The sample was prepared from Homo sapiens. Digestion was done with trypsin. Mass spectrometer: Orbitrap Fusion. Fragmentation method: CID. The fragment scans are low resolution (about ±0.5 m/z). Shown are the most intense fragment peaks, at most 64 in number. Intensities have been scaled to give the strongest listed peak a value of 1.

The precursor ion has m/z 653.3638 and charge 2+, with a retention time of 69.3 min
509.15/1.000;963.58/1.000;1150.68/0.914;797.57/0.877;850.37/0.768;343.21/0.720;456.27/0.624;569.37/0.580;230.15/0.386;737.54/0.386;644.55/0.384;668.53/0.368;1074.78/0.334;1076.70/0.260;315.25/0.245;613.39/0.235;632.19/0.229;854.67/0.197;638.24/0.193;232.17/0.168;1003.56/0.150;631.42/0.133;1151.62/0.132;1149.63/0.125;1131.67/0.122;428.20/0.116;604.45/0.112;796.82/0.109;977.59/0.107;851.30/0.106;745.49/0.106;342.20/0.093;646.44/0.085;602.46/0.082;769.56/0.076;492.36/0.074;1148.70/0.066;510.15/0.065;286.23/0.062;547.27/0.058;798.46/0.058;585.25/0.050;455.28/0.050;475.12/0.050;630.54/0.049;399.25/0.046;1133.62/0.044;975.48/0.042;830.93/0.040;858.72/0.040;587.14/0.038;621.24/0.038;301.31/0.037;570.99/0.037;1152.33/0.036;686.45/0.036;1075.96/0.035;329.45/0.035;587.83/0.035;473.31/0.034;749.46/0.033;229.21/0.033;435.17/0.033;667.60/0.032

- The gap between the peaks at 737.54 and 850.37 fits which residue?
  Difference 112.83, in line with leucine or isoleucine (L/I) (residue mass 113.08).

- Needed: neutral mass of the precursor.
  Multiplying (m/z − 1.00728) by 2 gives a neutral mass of 1304.713 Da.

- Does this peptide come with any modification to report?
  Yes. Mods: a TMT 6/10/11-plex tag on the N-terminus and methylthio (MMTS) blocking on C7.

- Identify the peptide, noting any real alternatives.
  [TMT6plex]-LIIVEGC[Methylthio]QR, almost certain, 99%

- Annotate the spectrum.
  y4 509.15; y5 +E 638.24; y6 +V 737.54; y7 +I 850.37; y8 +I 963.58; b1 +[TMT6plex]-L 343.21; b2 +I 456.27; b3 +I 569.37; b4 +V 668.53; b5 +E 797.57; b6 +G 854.67; b7 +C[Methylthio] 1003.56; b8 +Q 1131.67; y2-NH3 286.23; y3-NH3 435.17; y5-NH3 621.24; a1 315.25; a2 428.20; a5 769.56; a7 975.48; parent-H2O++ 644.55; y4 iso1 510.15; b5 iso1 798.46; y7 iso1 851.30

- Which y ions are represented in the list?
  y4, y5, y6, y7 and y8.